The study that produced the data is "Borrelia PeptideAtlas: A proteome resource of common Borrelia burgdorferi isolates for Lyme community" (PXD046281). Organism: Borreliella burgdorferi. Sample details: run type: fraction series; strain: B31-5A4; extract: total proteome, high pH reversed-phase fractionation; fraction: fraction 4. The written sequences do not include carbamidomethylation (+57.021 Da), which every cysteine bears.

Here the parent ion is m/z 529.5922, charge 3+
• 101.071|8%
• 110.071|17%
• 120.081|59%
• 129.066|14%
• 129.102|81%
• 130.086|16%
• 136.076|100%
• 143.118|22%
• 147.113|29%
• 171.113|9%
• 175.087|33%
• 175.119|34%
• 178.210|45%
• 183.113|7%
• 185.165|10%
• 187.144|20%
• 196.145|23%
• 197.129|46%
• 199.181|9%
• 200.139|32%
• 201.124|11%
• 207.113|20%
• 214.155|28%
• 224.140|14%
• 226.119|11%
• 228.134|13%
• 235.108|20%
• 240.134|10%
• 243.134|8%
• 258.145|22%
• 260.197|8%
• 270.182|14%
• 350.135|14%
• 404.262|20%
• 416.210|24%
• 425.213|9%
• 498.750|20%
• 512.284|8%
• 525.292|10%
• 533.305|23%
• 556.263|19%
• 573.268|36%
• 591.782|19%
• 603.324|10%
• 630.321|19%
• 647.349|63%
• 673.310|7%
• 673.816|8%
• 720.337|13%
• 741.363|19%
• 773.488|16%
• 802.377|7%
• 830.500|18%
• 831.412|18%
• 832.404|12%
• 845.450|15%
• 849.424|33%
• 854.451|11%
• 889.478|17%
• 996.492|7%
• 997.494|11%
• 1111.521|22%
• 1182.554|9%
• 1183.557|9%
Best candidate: QIYADFW[Oxidation]NETKR (prob. 0.99)
PTMs: oxidation on W7
Calculated mass: 1585.7525 Da
Bond coverage: 9 of 11
Fragment annotation: 101.071 (a1); 120.081 (imm. F); 136.076 (imm. Y); 175.119 (y1); 207.113 (int. YA-CO); 214.155 (a2); 224.140 (b2-H2O); 235.108 (int. YA); 350.135 (int. YAD); 404.262 (y3); 416.210 (y6-H2O++); 425.213 (y6++); 498.750 (y7++); 533.305 (y4); 556.263 (y8++); 573.268 (b5-H2O); 591.782 (y9++); 630.321 (y5-NH3); 647.349 (y5); 673.310 (y10++); 673.816 (y10++ 13C); 720.337 (b6-H2O); 831.412 (y6-H2O); 832.404 (y6-NH3); 849.424 (y6); 996.492 (y7); 1111.521 (y8); 1182.554 (y9); 1183.557 (y9 13C)